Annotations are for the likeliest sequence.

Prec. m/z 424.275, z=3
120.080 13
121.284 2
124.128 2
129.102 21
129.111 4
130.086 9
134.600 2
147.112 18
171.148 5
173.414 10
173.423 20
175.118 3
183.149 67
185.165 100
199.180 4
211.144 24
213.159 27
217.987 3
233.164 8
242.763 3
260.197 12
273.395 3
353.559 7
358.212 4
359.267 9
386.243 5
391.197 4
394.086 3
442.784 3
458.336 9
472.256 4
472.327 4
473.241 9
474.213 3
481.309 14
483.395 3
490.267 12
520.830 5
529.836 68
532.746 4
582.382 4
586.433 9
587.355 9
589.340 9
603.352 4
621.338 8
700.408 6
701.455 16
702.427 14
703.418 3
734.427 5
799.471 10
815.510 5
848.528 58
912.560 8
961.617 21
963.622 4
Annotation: Imm-F (120.080) | y(1)-H2O (129.102) | y(1)-NH3 (130.086) | y(1) (147.112) | int. PL-CO (183.149) | a(2) (185.165) | int. PL (211.144) | b(2) (213.159) | y(2) (260.197) | y(9)+++ (353.559) | int. PLF (358.212) | y(3) (359.267) | int. FDK (391.197) | y(4) (458.336) | int. PLFD (473.241) | y(8)++ (481.309) | int. FDKV (490.267) | y(9)-H2O++ (520.830) | y(9)++ (529.836) | y(5) (586.433) | int. PLFDKV (700.408) | y(6) (701.455) | y(7) (848.528) | b(8) (912.560) | y(8) (961.617)
Peptide candidates:
* LVPLFDKVVLK, 0.99
Modifications: none | Molecular formula: C63H107N13O14 | Explained intensity: 76% | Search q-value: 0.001 | Precursor neutral mass: 1269.803 Da | Order taken from the database: L1-V2

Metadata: Recorded for this sample: material: cell lysate; treatment: vehicle (DMSO); time: 4 h. The proteins had been digested by trypsin. For these measurements the instrument was Orbitrap Fusion.